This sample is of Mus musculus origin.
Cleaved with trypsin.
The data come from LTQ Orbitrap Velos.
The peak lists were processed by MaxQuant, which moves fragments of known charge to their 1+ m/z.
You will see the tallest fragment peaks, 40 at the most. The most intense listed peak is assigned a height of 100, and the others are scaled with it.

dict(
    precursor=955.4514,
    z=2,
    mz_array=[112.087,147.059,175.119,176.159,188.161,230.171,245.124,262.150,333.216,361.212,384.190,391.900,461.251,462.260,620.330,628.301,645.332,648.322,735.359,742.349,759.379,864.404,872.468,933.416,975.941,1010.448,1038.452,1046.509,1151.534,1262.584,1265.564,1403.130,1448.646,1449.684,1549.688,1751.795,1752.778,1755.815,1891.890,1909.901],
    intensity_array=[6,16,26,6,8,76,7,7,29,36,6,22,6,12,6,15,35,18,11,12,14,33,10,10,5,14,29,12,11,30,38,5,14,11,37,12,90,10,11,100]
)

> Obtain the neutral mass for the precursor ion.
Result 1908.888 Da; calc: (m/z − 1.00728) × 2.

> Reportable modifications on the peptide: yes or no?
Yes. On the peptide: a TMT 6/10/11-plex tag on the N-terminus and propionamide on C7.

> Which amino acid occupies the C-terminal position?
Arginine (R)

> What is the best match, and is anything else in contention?
(+229.16)-MTGESEC(+71.04)LNPSAQSR
How sure: very high, 99%

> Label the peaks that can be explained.
m/z 112.087: imm R-NH3
m/z 175.119: y1
m/z 230.171: cleaved tag
m/z 245.124: y2-NH3
m/z 262.150: y2
m/z 333.216: a1
m/z 361.212: b1
m/z 384.190: internal-PSAQ
m/z 461.251: y4
m/z 462.260: b2
m/z 620.330: a4
m/z 628.301: y6-NH3
m/z 645.332: y6
m/z 648.322: b4
m/z 735.359: b5
m/z 742.349: y7-NH3
m/z 759.379: y7
m/z 864.404: b6
m/z 872.468: y8
m/z 1010.448: a7
m/z 1038.452: b7
m/z 1046.509: y9
m/z 1151.534: b8
m/z 1262.584: y11
m/z 1265.564: b9
m/z 1448.646: y13
m/z 1549.688: y14
m/z 1909.901: precursor

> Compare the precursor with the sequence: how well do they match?
A theoretical m/z of 955.4509 puts the error at +0.5 ppm.

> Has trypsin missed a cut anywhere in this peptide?
No site was missed.